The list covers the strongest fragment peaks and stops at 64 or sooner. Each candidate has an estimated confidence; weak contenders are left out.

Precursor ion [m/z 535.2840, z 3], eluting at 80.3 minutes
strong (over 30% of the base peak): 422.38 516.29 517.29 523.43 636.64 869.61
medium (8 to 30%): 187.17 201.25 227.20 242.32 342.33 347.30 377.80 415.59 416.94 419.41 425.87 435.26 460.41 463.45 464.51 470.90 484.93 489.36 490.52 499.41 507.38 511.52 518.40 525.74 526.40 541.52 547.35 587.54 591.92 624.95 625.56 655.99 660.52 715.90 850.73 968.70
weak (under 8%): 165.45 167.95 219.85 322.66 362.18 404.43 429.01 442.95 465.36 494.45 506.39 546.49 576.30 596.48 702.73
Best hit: [Carbamyl]-LKGADPEDVITGAFK
Conf.: tentative
Alternative assignments: LK[Carbamyl]GADPEDVITGAFK, doubtful
Same sequence; the site is what is uncertain.
Fragment matches, assuming the first: 422.38: y4; 523.43: y5; 636.64: y6; 850.73: y8; 425.87: y8++; 490.52: y9++; 596.48: y11++; 660.52: y13++; 342.33: b3; 625.56: b6; 377.80: b7++; 869.61: b8; 435.26: b8++; 968.70: b9; 484.93: b9++; 541.52: b10++; 591.92: b11++; 655.99: b13++; 347.30: y3-H2O; 404.43: y4-H2O; 506.39: y5-NH3

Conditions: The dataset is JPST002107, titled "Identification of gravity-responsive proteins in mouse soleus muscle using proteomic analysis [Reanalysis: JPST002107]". The biological source of the sample is Mus musculus. The digesting enzyme was trypsin. Instrument: LTQ Orbitrap Elite, CID. Fragment masses are of low resolution, good to about 0.5 m/z.